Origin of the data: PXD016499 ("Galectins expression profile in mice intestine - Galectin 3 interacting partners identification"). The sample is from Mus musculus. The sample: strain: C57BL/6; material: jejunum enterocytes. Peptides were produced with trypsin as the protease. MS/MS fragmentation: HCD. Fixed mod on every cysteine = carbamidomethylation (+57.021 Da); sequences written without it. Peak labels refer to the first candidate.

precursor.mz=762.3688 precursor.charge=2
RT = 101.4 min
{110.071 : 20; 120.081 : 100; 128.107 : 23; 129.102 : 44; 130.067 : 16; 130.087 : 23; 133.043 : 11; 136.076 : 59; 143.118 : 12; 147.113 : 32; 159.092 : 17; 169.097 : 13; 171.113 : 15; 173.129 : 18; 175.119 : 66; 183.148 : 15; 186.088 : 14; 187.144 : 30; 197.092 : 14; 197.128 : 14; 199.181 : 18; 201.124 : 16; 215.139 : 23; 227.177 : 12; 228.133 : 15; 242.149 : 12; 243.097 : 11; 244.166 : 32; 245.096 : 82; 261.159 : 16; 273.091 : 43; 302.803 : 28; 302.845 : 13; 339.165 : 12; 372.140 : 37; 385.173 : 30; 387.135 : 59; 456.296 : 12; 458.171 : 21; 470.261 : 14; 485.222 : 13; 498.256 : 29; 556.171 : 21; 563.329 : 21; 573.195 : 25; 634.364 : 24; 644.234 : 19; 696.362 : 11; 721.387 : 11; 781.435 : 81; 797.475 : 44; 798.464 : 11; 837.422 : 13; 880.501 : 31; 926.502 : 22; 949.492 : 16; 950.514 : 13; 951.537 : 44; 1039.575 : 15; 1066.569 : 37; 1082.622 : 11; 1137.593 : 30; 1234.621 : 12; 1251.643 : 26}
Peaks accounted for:
y1: 175.12
y4: 563.33
y5: 634.36
y6: 781.44
y7: 880.50
y8: 951.54
y9: 1066.57
y10: 1137.59
y11: 1251.64
b2: 273.09
b3: 387.14
b4: 458.17
b5: 573.20
b6: 644.23
y11-NH3: 1234.62
b5-NH3: 556.17
a2: 245.10
AV-CO internal: 143.12
AV internal: 171.11
NA internal: 186.09
QL internal: 242.15
imm. F: 120.08
ID: (+26.02)-DMNADAVFAFQLR [85%]
PTMs: an acetaldehyde adduct on the N-terminus
Mass error: -0.5 ppm
Intensity explained: 48%
Cleavages seen: 9 of 12
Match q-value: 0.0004
Order not fixed by the main ion series: D1-M2, F10-L12